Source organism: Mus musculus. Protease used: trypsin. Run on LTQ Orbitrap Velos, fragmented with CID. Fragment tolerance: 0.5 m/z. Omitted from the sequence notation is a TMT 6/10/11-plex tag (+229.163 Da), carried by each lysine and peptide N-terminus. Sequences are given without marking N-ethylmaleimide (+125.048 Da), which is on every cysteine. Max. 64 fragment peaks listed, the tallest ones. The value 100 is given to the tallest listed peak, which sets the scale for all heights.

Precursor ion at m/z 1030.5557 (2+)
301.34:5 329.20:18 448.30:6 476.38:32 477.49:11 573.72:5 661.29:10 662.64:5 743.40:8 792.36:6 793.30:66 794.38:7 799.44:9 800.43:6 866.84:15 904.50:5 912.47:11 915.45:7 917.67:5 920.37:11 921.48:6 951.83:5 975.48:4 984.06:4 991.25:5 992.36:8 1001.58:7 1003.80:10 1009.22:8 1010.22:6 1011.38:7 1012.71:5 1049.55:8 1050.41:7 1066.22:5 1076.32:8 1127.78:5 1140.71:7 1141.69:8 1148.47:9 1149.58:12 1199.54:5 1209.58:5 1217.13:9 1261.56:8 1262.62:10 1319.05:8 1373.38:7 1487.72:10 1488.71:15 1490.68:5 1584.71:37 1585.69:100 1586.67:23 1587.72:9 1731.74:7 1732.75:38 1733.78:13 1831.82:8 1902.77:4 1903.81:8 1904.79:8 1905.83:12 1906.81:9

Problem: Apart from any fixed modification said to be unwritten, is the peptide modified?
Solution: Nope.

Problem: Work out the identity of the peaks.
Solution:
661.29	y3+
792.36	y4+
920.37	y5+
1049.55	y6+
1148.47	y7+
1261.56	y8+
1487.72	y10+
1584.71	y11+
793.30	y11++
1731.74	y12+
866.84	y12++
329.20	b1+
476.38	b2+
799.44	b5+
912.47	b6+
1140.71	b8+
301.34	a1+
448.30	a2+
477.49	b2+ isotope
800.43	b5+ isotope
921.48	y5+ isotope
1050.41	y6+ isotope

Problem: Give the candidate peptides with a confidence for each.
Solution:
1. VFPPEIVEQMGCK	firm, 99%

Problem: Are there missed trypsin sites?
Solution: No missed cleavages.